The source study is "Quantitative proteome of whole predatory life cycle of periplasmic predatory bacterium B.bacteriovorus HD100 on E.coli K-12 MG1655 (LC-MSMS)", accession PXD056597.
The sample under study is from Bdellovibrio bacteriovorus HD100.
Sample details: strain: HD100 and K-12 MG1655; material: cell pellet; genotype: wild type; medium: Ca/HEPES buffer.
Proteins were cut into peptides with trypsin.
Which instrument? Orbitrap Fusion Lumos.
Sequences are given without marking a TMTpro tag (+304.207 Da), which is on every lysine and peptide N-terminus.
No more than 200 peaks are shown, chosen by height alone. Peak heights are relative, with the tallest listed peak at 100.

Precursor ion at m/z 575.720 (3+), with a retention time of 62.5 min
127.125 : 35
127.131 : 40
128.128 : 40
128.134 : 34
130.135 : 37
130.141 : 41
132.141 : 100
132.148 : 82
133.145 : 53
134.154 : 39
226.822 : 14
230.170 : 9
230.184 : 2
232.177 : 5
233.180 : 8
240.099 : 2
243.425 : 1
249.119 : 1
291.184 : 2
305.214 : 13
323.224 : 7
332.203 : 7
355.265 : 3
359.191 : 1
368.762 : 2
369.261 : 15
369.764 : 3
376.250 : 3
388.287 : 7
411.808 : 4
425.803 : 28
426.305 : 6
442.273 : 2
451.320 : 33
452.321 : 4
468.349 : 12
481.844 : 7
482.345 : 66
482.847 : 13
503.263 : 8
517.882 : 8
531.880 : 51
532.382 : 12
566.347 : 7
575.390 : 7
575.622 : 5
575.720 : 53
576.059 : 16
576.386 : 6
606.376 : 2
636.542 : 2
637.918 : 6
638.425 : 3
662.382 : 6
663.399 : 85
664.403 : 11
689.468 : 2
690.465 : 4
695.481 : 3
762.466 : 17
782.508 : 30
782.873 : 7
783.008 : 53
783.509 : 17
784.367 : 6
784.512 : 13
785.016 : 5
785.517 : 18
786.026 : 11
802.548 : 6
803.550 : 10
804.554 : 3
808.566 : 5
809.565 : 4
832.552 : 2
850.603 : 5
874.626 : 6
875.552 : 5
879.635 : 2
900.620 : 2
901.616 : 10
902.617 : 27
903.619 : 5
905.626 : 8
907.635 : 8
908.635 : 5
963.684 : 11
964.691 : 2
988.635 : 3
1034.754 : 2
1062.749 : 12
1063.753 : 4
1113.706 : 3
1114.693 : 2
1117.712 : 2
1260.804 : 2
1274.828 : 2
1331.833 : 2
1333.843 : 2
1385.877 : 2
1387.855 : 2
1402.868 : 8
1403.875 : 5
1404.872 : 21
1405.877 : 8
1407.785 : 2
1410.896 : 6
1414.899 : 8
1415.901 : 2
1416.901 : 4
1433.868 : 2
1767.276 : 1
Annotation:
y1 +K	451.320
y2 +D	566.347
y3 +P	663.399
y3²⁺	332.203
y4 +V	762.466
y5 +L	875.552
y6 +L	988.635
b1²⁺ +K	369.261
b2 +L	850.603
b2²⁺	425.803
b3 +L	963.684
b3²⁺	482.345
b4 +V	1062.749
b4²⁺	531.880
b6 +PD	1274.828
b6²⁺	637.918
a4	1034.754
prec³⁺	575.720
cleaved tag	305.214
reporter	127.125
reporter	127.131
reporter	128.128
reporter	128.134
reporter	130.135
reporter	130.141
reporter	132.141
reporter	132.148
reporter	133.145
reporter	134.154
b1²⁺ M+1	369.764
b2²⁺ M+1	426.305
y1 M+1	452.321
b3²⁺ M+1	482.847
b4²⁺ M+1	532.382
prec³⁺ M+1	576.059
b6²⁺ M+1	638.425
y3 M+1	664.403
b3 M+1	964.691
b4 M+1	1063.753
Peptide call: KLLVPDK (0.99)
Modified residues: only the fixed ones; Molecular formula: C62[13C]21H144N12[15N]6O19; Theoretical neutral mass: 1724.1382 Da; Share of listed intensity explained: 67%; Bond coverage: 6 of 6; From protein: FecR protein domain-containing protein (Bd1118, Q6MNW2)